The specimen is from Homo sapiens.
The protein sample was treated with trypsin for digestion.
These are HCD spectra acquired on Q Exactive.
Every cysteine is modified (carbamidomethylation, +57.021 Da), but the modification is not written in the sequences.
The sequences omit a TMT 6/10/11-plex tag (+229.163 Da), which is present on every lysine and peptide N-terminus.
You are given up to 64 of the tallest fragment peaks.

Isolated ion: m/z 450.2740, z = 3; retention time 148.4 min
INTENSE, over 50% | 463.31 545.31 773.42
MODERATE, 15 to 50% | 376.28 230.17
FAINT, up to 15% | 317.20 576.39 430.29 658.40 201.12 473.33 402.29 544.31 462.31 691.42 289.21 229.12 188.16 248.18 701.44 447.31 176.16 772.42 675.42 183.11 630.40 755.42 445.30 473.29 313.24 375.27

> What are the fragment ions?
376.28: y1 | 463.31: y2 | 576.39: y3 | 691.42: y4 | 317.20: b1 | 430.29: b2 | 545.31: b3 | 658.40: b4 | 773.42: b5 | 445.30: y2-18 | 755.42: b5-18 | 289.21: a1 | 402.29: a2 | 630.40: a4 | 183.11: int(IS-18) | 201.12: int(IS) | 229.12: int(LD) | 230.17: cleaved tag

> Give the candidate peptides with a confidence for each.
SLDLDISK
Estimated confidence: very strong

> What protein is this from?
3-ketoacyl-CoA thiolase, mitochondrial (ACAA2, P42765), residues 333 to 340.

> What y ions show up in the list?
y1, y2, y3 and y4.

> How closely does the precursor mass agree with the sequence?
Compared with the calculated m/z (450.2745), the error amounts to -1.0 ppm.